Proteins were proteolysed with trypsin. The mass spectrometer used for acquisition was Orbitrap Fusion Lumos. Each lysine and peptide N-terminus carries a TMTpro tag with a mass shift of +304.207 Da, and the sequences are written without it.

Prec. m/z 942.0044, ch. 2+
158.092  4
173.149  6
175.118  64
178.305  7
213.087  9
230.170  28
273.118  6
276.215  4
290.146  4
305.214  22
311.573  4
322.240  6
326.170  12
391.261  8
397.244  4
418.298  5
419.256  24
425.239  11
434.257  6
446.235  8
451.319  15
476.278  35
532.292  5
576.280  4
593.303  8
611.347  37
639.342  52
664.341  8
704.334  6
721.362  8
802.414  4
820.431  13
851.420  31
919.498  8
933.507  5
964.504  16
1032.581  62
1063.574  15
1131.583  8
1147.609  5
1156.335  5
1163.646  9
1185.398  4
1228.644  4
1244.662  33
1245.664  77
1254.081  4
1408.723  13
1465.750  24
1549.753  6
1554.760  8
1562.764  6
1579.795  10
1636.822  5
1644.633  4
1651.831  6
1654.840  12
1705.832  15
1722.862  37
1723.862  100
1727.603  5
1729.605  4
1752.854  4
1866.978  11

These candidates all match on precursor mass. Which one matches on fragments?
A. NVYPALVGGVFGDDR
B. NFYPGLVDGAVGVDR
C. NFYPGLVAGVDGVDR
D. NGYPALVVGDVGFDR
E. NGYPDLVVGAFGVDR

It's E: NGYPDLVVGAFGVDR. Match counts for b and y ions: 3 for A, 4 for B, 4 for C, 8 for D and 17 for E.

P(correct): 99%
Peaks accounted for:
y1 175.12
y10 1032.58
b3 639.34
a3 611.35
b2 476.28
y12 1244.66
b5 851.42
b1 419.26
cleaved tag 305.21
b6 964.50
b7 1063.57
y8 820.43
int(PDL) 326.17
int(PDLV) 425.24
int(PD) 213.09
y9 919.50
y7 721.36
a1 391.26
y5 593.30
y6 664.34
y4 446.24
y2-NH3 273.12
y7-NH3 704.33
y11 1147.61
y5-NH3 576.28
y8-H2O 802.41
y1-NH3 158.09
y2 290.15